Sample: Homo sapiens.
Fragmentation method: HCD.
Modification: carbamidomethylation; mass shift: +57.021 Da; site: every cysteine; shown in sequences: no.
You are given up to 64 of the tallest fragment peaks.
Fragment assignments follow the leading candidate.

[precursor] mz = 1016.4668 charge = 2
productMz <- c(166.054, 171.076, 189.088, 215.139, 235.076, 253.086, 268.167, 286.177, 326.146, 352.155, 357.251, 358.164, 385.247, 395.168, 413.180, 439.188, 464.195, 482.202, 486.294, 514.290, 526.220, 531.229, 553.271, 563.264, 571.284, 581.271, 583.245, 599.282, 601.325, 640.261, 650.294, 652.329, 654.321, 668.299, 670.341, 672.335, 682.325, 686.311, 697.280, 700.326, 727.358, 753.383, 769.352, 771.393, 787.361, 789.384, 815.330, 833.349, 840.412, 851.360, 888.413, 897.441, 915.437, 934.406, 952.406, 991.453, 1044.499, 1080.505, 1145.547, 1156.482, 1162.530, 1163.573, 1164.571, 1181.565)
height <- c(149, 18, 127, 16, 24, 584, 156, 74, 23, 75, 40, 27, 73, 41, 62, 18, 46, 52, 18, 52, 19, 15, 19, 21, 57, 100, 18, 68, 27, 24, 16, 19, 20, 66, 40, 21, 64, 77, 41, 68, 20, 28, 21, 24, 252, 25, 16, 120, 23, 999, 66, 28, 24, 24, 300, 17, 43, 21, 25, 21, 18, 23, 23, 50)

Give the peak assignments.
166.054,y1
253.086,y2
352.155,y3
439.188,y4
526.220,y5
583.245,y6
640.261,y7
697.280,y8
851.360,y10
952.406,y11
286.177,b3
385.247,b4
514.290,b5
601.325,b6
1181.565,b12
189.088,y2-CH4SO
235.076,y2-H2O
787.361,y10-CH4SO
833.349,y10-H2O
888.413,y11-CH4SO
934.406,y11-H2O
268.167,b3-H2O
670.341,b7-H2O
771.393,b8-H2O
915.437,b10-H2O
1163.573,b12-H2O
357.251,a4
486.294,a5
215.139,internal TL
326.146,internal PGGGG
413.180,internal PGGGGS
1164.571,b12-H2O 13C

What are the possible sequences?
ATLVESSTSGFTPGGGGSSVSM[Oxidation]
Estimated probability: 99%

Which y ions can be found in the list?
y1, y2, y3, y4, y5, y6, y7, y8, y10 and y11.

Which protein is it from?
Nuclear autoantigenic sperm protein (NASP, P49321), residues 672 to 693.

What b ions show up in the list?
b3, b4, b5, b6 and b12.

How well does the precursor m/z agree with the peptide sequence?
Using the theoretical m/z of 1016.4624, one obtains an error of +4.3 ppm.